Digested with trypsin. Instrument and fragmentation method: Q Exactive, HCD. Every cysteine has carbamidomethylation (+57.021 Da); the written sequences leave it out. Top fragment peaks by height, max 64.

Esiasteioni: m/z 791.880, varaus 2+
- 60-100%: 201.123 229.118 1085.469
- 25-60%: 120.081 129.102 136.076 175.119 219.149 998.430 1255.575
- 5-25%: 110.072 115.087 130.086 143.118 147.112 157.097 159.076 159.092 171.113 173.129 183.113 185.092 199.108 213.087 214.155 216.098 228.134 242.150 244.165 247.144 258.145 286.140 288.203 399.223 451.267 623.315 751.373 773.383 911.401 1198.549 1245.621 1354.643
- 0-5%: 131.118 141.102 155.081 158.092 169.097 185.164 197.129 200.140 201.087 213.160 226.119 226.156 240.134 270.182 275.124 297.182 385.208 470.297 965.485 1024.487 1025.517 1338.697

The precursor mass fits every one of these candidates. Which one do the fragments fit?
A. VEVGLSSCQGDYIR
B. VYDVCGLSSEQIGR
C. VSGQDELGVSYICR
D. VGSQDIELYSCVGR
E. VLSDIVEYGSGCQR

Choice A (VEVGLSSCQGDYIR).

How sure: 99%
Identified fragments: 229.12 (b(2)) | 1085.47 (y(9)) | 201.12 (a(2)) | 175.12 (y(1)) | 1255.58 (y(11)) | 129.10 (VG-CO internal) | 998.43 (y(8)) | 136.08 (imm. Y) | 451.27 (y(3)) | 623.32 (y(5)) | 143.12 (GL-CO internal) | 911.40 (y(7)) | 1198.55 (y(10)) | 1354.64 (y(12)) | 751.37 (y(6)) | 171.11 (GL internal) | 157.10 (VG internal) | 286.14 (EVG internal) | 288.20 (y(2)) | 399.22 (EVGL internal) | 258.15 (GLS internal) | 385.21 (b(4)) | 158.09 (y(1)-NH3) | 270.18 (VGL internal) | 240.13 (GLS-H2O internal)